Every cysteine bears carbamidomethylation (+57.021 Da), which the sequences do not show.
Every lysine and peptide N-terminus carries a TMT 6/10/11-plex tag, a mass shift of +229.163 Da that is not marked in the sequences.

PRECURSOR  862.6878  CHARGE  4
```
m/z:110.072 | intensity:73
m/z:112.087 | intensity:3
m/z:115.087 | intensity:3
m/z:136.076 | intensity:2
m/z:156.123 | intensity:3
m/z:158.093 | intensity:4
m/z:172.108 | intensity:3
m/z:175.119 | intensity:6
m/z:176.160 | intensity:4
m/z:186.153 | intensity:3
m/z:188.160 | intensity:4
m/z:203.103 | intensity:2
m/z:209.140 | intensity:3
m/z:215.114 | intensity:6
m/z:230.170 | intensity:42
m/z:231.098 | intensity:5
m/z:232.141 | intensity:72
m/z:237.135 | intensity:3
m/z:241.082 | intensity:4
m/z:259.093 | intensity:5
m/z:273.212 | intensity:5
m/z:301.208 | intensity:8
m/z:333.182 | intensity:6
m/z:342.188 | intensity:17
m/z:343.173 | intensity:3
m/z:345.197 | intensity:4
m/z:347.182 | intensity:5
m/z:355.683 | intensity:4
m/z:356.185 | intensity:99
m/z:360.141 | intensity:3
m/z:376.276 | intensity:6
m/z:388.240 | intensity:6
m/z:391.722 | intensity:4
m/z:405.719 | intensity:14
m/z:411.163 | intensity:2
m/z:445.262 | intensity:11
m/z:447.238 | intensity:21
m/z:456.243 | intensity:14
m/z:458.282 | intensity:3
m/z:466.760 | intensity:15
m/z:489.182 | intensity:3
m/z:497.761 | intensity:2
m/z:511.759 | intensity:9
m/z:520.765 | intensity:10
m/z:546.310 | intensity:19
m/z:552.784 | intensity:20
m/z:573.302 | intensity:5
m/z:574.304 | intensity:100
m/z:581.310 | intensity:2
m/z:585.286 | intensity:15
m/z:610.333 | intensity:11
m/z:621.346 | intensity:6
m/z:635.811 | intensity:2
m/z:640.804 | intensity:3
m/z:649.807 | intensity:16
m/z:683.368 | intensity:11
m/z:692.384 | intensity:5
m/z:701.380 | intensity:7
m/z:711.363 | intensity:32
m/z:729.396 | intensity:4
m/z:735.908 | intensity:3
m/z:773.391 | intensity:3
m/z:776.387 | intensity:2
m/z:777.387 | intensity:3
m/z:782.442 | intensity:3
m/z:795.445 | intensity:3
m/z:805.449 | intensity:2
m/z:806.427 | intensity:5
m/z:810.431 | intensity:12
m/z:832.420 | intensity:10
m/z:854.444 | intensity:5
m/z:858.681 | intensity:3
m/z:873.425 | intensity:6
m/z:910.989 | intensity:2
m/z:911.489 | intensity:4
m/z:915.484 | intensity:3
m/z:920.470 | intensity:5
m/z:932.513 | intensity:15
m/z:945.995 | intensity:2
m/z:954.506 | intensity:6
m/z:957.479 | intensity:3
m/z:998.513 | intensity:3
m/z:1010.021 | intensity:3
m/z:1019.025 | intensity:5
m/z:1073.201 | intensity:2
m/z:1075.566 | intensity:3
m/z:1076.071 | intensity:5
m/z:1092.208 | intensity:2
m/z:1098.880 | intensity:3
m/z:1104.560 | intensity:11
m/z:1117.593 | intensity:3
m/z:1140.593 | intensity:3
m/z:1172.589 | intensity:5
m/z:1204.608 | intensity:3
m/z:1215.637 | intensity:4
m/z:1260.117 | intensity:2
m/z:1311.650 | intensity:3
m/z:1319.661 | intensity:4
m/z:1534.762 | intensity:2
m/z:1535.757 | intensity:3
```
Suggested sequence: ASGEHVTEEEIESLMKDGDKNNDGR
Estimated confidence: 99%
Not ruled out: n/a
Mass error: +0.8 ppm
Matched intensity: 81%
Backbone bonds with an ion: 18 of 24
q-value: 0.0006
Source protein: Troponin C, skeletal muscle (Tnnc2, P20801)
Residues: 122-146
Organism: Mus musculus
Neutral mass: 3446.722 Da
Residues the ladder does not order: M15-D17, G18-D19, K20-D23
Fragment ions:
immonium H	110.072
immonium R-NH3	112.087
y1-NH3	158.093
y1	175.119
TE-CO internal	203.103
HV-CO internal	209.140
y2-NH3	215.114
tag ion	230.170
TE internal	231.098
y2	232.141
HV internal	237.135
EE-H2O internal	241.082
EE internal	259.093
a1	273.212
b1	301.208
b5-H2O++	347.182
b5++	356.185
TEE internal	360.141
b2	388.240
b6++	405.719
SGEH internal	411.163
b3	445.262
b7-H2O++	447.238
b7++	456.243
y6++	466.760
TEEE internal	489.182
b8-H2O++	511.759
b8++	520.765
a4	546.310
y8++	552.784
b4	574.304
b9++	585.286
b10-H2O++	640.804
b10++	649.807
a5	683.368
DKNN internal	701.380
b5	711.363
a6	782.442
b6	810.431
y11++	854.444
y12++	910.989
y12++ isotope	911.489
y6-NH3	915.484
y6	932.513
y13-NH3++	945.995
y13++	954.506
y14-H2O++	1010.021
y14++	1019.025
y15++	1075.566
y15++ isotope	1076.071
y8	1104.560
b17++	1172.589
y17++	1204.608
y18-H2O++	1260.117
y19++	1319.661

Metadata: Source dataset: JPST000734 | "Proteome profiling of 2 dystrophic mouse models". Organism of origin: Mus musculus. Experimental condition: strain: C57BL/6 background; material: tibialis anterior muscle; health: mixed: healthy and Duchenne muscular dystrophy models; time: 16 weeks of age; multiplexed genotypes: wild type, mdx, mdx52 (3 mice each); fraction: IEF fraction 38. The enzyme used for digestion was trypsin. Acquisition: HCD on Q Exactive.